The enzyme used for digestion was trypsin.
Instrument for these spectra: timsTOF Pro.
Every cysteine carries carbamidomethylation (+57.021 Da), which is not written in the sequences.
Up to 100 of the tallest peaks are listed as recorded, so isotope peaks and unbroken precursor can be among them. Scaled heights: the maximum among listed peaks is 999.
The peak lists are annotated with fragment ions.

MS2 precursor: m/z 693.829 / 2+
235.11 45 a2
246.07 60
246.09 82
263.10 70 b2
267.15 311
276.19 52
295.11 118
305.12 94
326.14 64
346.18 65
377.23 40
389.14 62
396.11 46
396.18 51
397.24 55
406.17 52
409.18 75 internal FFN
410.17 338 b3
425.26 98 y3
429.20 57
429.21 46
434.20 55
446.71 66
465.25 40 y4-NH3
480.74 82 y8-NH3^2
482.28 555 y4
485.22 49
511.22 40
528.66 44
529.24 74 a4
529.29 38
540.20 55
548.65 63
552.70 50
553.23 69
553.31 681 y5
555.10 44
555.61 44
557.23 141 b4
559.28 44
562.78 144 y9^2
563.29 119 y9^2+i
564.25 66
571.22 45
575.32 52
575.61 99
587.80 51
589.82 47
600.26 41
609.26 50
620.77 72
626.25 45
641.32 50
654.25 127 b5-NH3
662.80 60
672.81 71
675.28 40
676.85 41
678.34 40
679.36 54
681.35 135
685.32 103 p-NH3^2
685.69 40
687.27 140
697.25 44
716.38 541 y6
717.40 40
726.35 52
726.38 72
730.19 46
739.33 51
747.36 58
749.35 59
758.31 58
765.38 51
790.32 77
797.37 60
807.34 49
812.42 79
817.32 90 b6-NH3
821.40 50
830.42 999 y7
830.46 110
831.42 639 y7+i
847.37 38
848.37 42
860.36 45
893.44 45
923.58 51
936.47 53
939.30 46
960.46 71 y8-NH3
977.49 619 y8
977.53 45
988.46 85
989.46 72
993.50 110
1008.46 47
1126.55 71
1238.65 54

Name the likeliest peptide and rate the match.
  FDFFNYAGLHR (confidence 0.99)

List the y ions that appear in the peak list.
y3, y4, y5, y6, y7, y8 and y9.

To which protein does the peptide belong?
Beta-glucuronidase (GUSB, A3KMY8), residues 206 to 216 (shared; other genes: 1).

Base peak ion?
The peak at m/z 830.42 is assigned to y7, which represents the last 7 residues (NYAGLHR), charge 1+.